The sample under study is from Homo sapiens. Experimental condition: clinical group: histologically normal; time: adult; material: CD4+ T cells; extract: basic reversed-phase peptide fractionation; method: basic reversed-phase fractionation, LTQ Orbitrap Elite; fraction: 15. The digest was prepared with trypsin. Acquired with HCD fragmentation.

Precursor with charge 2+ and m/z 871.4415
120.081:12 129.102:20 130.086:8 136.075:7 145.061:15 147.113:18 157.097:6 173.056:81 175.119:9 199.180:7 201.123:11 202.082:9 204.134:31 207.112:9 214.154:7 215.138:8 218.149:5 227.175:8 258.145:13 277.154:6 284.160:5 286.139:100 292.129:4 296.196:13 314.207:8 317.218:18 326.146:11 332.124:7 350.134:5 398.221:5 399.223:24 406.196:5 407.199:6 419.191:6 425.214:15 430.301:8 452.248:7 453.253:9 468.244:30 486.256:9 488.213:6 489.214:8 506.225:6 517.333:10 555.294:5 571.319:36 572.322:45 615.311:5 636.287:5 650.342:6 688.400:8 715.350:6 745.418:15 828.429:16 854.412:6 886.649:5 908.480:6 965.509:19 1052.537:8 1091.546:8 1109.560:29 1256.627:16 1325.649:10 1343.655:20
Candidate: [Carbamyl]-EIISFGSGYGGNSLLGK (confidence 99%)
Modifications: carbamylation on the N-terminus
Formula: C77H120N20O26
Error: +0.1 ppm
Precursor neutral mass: 1740.868 Da
Stretches of unproven order: G11-N12
Labelled peaks:
* 147.113 = y1
* 204.134 = y2
* 317.218 = y3
* 430.301 = y4
* 517.333 = y5
* 688.400 = y7
* 745.418 = y8
* 908.480 = y9
* 965.509 = y10
* 1052.537 = y11
* 1109.560 = y12
* 1256.627 = y13
* 1343.655 = y14
* 173.056 = b1
* 286.139 = b2
* 399.223 = b3
* 486.256 = b4
* 129.102 = y1-H2O
* 130.086 = y1-NH3
* 1091.546 = y12-H2O
* 1325.649 = y14-H2O
* 468.244 = b4-H2O
* 615.311 = b5-H2O
* 145.061 = a1
* 258.145 = a2
* 199.180 = internal II-CO
* 201.123 = internal IS
* 202.082 = internal NS
* 227.175 = internal II
* 292.129 = internal SFG
* 296.196 = internal IIS-H2O
* 314.207 = internal IIS
* 120.081 = imm F
* 136.075 = imm Y